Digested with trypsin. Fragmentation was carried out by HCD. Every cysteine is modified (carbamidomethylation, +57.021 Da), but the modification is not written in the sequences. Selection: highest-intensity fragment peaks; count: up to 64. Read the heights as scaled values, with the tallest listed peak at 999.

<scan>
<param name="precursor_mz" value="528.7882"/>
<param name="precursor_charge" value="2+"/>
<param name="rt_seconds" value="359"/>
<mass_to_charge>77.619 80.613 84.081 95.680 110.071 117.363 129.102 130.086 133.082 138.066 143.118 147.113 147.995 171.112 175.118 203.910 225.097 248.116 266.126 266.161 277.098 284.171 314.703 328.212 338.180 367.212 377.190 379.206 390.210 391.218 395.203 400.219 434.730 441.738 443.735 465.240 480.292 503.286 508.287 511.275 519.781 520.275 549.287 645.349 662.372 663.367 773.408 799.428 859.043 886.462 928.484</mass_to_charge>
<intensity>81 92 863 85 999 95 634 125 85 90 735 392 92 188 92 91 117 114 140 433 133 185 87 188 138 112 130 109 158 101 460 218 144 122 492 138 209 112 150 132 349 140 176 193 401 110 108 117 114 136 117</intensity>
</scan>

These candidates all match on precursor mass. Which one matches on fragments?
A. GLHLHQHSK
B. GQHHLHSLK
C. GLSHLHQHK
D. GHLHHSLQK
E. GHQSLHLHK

C: GLSHLHQHK. Totals of matched b and y ions: 4 for A, 1 for B, 13 for C, 1 for D and 3 for E.

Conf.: 99%
Annotated peaks: Imm-H at 110.07, Imm-K-17 at 84.08, a2 at 143.12, y1-18 at 129.10, y7^2 at 443.74, b4 at 395.20, y2-18 at 266.16, y5 at 662.37, y1 at 147.11, prec-18^2 at 519.78, y6^2 at 400.22, a5 at 480.29, b6 at 645.35, b2 at 171.11, y2 at 284.17, y4 at 549.29, b5 at 508.29, y7-18^2 at 434.73, prec-17^2 at 520.28, int. HQ at 266.13, int. LSH at 338.18, y7 at 886.46, b4-18 at 377.19, y1-17 at 130.09, int. SH at 225.10, y6 at 799.43, int. LHQ at 379.21, b7 at 773.41